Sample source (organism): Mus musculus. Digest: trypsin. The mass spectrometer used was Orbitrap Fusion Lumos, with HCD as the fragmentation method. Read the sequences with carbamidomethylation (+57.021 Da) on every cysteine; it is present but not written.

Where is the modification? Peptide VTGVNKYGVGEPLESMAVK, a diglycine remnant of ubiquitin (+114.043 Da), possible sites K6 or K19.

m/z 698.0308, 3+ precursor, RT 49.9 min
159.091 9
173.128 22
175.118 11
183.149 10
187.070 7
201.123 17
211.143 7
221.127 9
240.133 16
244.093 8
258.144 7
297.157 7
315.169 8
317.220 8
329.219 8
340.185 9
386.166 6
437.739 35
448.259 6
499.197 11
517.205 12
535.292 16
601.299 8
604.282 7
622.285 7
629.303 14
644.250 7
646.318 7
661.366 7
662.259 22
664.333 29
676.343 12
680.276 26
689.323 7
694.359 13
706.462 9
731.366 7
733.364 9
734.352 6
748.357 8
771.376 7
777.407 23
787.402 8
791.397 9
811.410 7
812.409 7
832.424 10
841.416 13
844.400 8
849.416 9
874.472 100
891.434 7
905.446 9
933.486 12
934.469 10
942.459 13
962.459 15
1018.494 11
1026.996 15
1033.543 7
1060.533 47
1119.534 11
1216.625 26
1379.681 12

The site is K6, and the peptide is written VTGVNK[+114.0429]YGVGEPLESMAVK. y(8)^2 at 437.739, y(8) at 874.472 and y(10) at 1060.533: consistent with K6, not with K19.

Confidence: 0.99
Annotation:
mz,ion
317.22,y(3)
448.26,y(4)
535.29,y(5)
664.33,y(6)
777.41,y(7)
874.47,y(8)
437.74,y(8)^2
1060.53,y(10)
1216.63,y(12)
1379.68,y(13)
811.41,y(14)^2
201.12,b(2)
258.14,b(3)
933.49,b(8)
646.32,y(6)-H2O
240.13,b(3)-H2O
601.30,b(11)-NH3^2
173.13,a(2)
183.15,internal PL-CO
187.07,internal GE
211.14,internal PL
340.19,internal EPL